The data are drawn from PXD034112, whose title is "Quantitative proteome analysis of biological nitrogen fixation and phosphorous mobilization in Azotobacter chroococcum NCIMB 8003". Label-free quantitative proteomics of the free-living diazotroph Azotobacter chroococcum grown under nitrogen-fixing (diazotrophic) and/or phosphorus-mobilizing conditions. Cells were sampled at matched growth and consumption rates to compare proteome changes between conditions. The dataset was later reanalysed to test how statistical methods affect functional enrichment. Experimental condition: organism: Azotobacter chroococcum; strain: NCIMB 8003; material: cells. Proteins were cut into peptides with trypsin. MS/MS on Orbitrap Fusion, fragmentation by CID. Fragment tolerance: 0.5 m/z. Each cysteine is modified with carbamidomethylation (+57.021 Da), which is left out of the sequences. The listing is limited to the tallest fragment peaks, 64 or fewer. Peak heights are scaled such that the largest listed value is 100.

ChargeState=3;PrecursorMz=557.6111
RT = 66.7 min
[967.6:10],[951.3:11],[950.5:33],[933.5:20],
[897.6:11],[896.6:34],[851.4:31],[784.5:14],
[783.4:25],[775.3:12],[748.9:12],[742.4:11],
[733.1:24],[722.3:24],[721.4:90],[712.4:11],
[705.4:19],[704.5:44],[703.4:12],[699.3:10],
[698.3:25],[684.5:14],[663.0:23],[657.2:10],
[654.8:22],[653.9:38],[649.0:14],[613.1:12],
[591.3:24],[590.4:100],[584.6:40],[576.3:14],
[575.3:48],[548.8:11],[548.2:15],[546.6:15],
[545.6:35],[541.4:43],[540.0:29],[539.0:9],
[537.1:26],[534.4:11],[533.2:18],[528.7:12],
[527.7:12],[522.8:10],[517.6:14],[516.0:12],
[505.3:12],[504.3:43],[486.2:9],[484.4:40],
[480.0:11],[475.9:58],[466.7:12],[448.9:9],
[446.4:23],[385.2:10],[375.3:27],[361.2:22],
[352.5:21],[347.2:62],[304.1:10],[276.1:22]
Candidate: GMSNFSNLVMGSVATR (confident)
Calculated monoisotopic mass: 1669.7916 Da
Error: +11.9 ppm
Matched intensity: 43%
Backbone bonds with an ion: 7 of 15
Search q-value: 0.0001
Order not fixed by the main ion series: G1-N7, G11-S12, A14-T15
Annotation:
m/z 347.2: y3
m/z 446.4: y4
m/z 590.4: y6
m/z 721.4: y7
m/z 933.5: y9
m/z 851.4: b8
m/z 950.5: b9
m/z 475.9: b9++
m/z 541.4: b10++
m/z 663.0: b13++
m/z 748.9: b15++
m/z 703.4: y7-H2O
m/z 653.9: b13-H2O++
m/z 276.1: b3 or y2
m/z 698.3: y13++ or b14++
m/z 591.3: y6 iso1
m/z 722.3: y7 iso1
m/z 951.3: b9 iso1